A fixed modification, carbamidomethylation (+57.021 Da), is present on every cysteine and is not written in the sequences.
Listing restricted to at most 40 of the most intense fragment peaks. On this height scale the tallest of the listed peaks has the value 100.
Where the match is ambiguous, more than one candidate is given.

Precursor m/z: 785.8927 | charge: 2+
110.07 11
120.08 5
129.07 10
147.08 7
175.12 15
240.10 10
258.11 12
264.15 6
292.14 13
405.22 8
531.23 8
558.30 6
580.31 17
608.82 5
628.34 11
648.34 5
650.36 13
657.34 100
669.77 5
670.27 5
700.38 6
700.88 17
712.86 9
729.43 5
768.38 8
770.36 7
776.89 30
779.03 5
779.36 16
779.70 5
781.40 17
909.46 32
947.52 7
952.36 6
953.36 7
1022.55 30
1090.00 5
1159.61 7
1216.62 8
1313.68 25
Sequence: EQPGHLQMGFASIR
Conf.: almost certain
Mods: none
Elemental formula: C68H107N21O20S
Calculated mass: 1569.7722 Da
Precursor error: -0.9 ppm
Explained intensity: 73%
Bonds covered: 8 of 13
Organism: Homo sapiens
Observed mass: 1569.771 Da
Residues whose order the peaks leave open: E1-Q2, G9-I13
Explained peaks: 110.07 -> immonium H | 120.08 -> immonium F | 175.12 -> y1 | 240.10 -> b2-H2O | 258.11 -> b2 | 292.14 -> internal PGH | 405.22 -> internal PGHL | 531.23 -> b5-H2O | 580.31 -> y10 2+ | 608.82 -> y11 2+ | 648.34 -> y12-H2O 2+ | 650.36 -> y6 | 657.34 -> y12 2+ | 712.86 -> y13-NH3 2+ | 776.89 -> precursor-H2O 2+ | 781.40 -> y7 | 909.46 -> y8 | 1022.55 -> y9 | 1159.61 -> y10 | 1216.62 -> y11 | 1313.68 -> y12

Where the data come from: The origin of the sample is Homo sapiens. Dissociation method: HCD.